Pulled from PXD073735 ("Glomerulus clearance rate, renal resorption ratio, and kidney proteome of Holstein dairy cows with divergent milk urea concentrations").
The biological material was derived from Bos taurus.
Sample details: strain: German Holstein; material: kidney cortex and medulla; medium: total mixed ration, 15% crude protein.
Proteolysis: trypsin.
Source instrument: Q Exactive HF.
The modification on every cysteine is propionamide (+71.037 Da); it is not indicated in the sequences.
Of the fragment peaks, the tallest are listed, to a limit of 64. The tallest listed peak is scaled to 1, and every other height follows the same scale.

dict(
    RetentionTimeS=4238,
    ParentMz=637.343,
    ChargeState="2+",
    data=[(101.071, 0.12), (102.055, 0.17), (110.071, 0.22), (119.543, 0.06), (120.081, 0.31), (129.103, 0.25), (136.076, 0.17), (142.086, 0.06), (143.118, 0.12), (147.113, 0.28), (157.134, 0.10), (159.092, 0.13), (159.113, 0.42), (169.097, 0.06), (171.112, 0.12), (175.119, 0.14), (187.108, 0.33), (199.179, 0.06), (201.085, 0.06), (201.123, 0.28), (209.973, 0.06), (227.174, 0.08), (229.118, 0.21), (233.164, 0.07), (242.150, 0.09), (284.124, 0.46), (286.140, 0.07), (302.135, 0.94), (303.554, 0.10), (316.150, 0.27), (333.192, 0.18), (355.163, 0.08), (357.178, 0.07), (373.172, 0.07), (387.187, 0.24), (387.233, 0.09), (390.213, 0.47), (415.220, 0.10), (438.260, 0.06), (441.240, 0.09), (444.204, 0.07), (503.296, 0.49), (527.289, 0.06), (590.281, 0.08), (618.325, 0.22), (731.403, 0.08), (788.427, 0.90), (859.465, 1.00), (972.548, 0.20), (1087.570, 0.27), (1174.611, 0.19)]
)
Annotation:
y1 +K 147.113
y2 +W 333.192
y3 +G 390.213
y4 +I 503.296
y5 +D 618.325
y6 +L 731.403
y7 +G 788.427
y8 +A 859.465
y9 +L 972.548
y10 +D 1087.570
y11 +S 1174.611
b2 +VS 187.108
b3 +D 302.135
b4 +L 415.220
y1-H2O 129.103
b2-H2O 169.097
b3-H2O 284.124
a2 159.113
int GL-CO 143.118
int GL 171.112
int DL-CO 201.123
int DL 229.118
int LAG 242.150
int GLD 286.140
int SDL 316.150
int DLAG 357.178
int SDLA 387.187
immonium W 159.092
Top candidate: VSDLAGLDIGWK
Confidence: 99%
Modified residues: none
Molecular formula: C58H92N14O18
Cleavages seen: 11 of 11
Stretches of unproven order: none